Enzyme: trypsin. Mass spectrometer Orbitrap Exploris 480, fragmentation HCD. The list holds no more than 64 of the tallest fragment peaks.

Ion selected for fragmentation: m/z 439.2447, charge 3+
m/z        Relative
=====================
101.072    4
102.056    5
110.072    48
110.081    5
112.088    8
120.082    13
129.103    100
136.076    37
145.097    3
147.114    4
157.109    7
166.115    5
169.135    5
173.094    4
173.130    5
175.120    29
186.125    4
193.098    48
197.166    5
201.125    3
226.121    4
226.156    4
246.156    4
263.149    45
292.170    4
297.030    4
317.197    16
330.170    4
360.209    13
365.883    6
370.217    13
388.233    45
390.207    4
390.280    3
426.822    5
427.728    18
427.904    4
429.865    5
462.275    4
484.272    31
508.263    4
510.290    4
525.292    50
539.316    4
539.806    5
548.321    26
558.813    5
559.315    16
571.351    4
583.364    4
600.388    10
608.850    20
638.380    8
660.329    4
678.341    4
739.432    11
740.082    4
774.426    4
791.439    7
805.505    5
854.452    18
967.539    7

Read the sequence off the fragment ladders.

The precursor has m/z 439.2447 and charge 3+, which gives a neutral mass of 1314.712 Da.

Take water plus a proton (19.018) as the start and read the y series from the C-terminus:
y1 175.120: +156.102 = R
y2 246.156: +71.036 = A
y3 317.197: +71.041 = A
y4 388.233: +71.036 = A
y5 525.292: +137.059 = H
y6 638.380: +113.088 = L/I
y7 739.432: +101.052 = T
y8 854.452: +115.020 = D
y9 967.539: +113.087 = L/I
Subtracting the last y ion from MH+: 348.18 = a gap of unknown composition

With a proton (1.007) as the starting point, the b ladder from the N-terminus reads:
b? 462.275: +461.268 = a gap of unknown composition
b? 678.341: +216.066 = a gap that fits D + T, or E + S (order open)
b? 791.439: +113.098 = L/I

From these steps alone: [348.18 Da]LDTLHAAAR. Read L as L or I.

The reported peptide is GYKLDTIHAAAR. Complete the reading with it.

348.18: GYK, 348.180 by calculation
Its calculated mass is 1314.704 Da, and the precursor gives 1314.712.

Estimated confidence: 99%
Identified fragments:
- y5, 525.292
- a2, 193.098
- imm H, 110.072
- y4, 388.233
- y5^2+, 263.149
- imm Y, 136.076
- y9^2+, 484.272
- y1, 175.120
- y10^2+, 548.321
- y8, 854.452
- y8^2+, 427.728
- y3, 317.197
- y7^2+, 370.217
- y7, 739.432
- imm R-NH3, 112.088
- y6, 638.380
- y9, 967.539
- b7, 791.439
- y1-H2O, 157.109
- y10^3+, 365.883
- y10-NH3^2+, 539.806
- int LDT, 330.170
- int YK, 292.170
- y5-NH3, 508.263
- y2, 246.156
- b6-H2O, 660.329
- b4, 462.275
- y10-H2O^2+, 539.316
- b6, 678.341